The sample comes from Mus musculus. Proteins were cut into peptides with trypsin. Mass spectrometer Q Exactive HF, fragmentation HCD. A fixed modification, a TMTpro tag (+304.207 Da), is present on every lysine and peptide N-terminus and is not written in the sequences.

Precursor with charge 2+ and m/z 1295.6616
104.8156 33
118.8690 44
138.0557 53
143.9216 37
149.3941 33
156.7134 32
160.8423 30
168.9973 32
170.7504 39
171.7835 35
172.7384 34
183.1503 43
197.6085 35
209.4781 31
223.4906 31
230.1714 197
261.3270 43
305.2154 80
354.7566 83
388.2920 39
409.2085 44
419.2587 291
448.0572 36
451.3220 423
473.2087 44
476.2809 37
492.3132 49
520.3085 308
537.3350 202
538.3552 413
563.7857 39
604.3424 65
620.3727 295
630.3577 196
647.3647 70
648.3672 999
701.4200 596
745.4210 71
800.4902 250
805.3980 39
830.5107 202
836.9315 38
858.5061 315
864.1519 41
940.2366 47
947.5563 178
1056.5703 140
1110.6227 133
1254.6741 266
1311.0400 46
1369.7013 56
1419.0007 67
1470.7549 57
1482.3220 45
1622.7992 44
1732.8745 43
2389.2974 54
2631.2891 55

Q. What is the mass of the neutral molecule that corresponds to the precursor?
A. That works out to 2589.309 Da: (m/z − 1.00728) × 2.

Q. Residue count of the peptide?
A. Its length is 17 residues.

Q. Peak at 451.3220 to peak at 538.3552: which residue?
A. The two peaks differ by 87.0332; this matches serine (S), residue mass 87.0320.

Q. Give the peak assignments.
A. y1 +K = 451.3220, y2 +S = 538.3552, y3 +Y = 701.4200, y4 +V = 800.4902, y5 +F = 947.5563, y6 +Y = 1110.6227, y8 +GS = 1254.6741, y9 +D = 1369.7013, y10 +T = 1470.7549, b1 +N = 419.2587, b2 +T = 520.3085, b3 +Q = 648.3672, b4 +P = 745.4210, b5 +I = 858.5061, b3-H2O = 630.3577, b7-CH4SO = 1056.5703, a2 = 492.3132, a3 = 620.3727, a5 = 830.5107, int PIM[Oxidation]D = 473.2087, intact tag = 305.2154

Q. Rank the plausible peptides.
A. NTQPIM[Oxidation]DTDGSYFVYSK
Est. probability: 0.99

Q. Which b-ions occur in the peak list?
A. b1, b2, b3, b4 and b5.

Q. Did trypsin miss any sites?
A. Zero missed sites.

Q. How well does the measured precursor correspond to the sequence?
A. The computed m/z is 1295.6532; the error is therefore +6.5 ppm.